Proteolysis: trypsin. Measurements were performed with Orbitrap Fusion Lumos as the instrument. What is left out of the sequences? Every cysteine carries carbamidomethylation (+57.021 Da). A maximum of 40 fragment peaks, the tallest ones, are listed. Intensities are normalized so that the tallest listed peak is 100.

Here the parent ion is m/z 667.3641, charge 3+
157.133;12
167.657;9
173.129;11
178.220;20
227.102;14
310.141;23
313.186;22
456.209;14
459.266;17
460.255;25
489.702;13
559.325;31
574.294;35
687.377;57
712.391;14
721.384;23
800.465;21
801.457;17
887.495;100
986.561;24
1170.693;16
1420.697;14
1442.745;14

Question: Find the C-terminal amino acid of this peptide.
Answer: The residue is arginine (R).

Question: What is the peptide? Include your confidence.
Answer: ALQFVPETQVSLLDNGLR (confident, 99%)

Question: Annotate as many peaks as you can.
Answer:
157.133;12 a2
167.657;9 ?
173.129;11 ?
178.220;20 ?
227.102;14 int(PE)
310.141;23 ?
313.186;22 b3
456.209;14 int(PETQ)
459.266;17 y4
460.255;25 b4
489.702;13 ?
559.325;31 b5
574.294;35 y5
687.377;57 y6
712.391;14 ?
721.384;23 y13 2+
800.465;21 y7
801.457;17 ?
887.495;100 y8
986.561;24 y9
1170.693;16 ?
1420.697;14 ?
1442.745;14 ?

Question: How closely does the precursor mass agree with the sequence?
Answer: Expected m/z 667.3652; deviation -1.7 ppm.

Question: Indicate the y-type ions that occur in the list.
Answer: y4, y5, y6, y7, y8, y9 and y13.

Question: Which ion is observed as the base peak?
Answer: m/z 887.495 is identified as y8, representing the last 8 residues (SLLDNGLR), charge 1+.